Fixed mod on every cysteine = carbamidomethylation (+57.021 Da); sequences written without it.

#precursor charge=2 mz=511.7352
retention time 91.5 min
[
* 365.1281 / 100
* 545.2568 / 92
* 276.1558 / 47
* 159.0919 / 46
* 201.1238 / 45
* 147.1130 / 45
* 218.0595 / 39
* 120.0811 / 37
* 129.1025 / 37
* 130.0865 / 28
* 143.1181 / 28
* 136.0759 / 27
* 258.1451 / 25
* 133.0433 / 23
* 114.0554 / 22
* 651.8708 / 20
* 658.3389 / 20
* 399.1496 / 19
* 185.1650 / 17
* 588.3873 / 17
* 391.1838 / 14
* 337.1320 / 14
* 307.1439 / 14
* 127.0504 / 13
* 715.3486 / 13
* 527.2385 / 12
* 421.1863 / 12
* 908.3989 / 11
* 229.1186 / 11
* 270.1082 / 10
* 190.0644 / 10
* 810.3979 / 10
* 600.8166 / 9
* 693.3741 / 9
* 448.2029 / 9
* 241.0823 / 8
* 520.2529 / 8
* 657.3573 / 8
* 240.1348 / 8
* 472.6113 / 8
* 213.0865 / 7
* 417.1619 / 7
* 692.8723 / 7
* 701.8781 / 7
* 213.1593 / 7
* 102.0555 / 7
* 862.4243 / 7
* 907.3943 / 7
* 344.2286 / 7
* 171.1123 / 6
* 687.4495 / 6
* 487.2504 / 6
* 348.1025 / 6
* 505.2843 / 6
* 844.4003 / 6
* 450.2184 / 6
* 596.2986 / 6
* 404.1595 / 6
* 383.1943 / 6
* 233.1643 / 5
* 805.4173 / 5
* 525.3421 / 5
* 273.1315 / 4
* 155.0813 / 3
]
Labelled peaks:
y_1 +K: 147.1130
y_2 +E: 276.1558
y_3 +N[Deamidated]: 391.1838
y_4 +G: 448.2029
y_5 +P: 545.2568
y_5 2+: 273.1315
y_6 +L: 658.3389
y_7 +F: 805.4173
y_8 +G: 862.4243
b_2 +CG: 218.0595
b_3 +F: 365.1281
y_1-H2O: 129.1025
y_1-NH3: 130.0865
y_2-H2O: 258.1451
y_5-H2O: 527.2385
a_1: 133.0433
a_2: 190.0644
a_3: 337.1320
PG internal: 155.0813
PGN[Deamidated] internal: 270.1082
LPGN[Deamidated] internal: 383.1943
PGN[Deamidated]E internal: 399.1496
imm(E): 102.0555
imm(F): 120.0811
Call: CGFLPGN[Deamidated]EK, confident, 99%
Theoretical neutral mass: 1021.4539 Da
Bond coverage: 8 of 8
From protein: Proteasome activator complex subunit 2 (PSME2, Q9UL46)
Order taken from the database: none

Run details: Sample species: Homo sapiens. The sample: material: colorectal tissue, microdissected cells (FFPE); clinical group: normal mucosa. Enzyme: trypsin. Fragment ions were generated by HCD.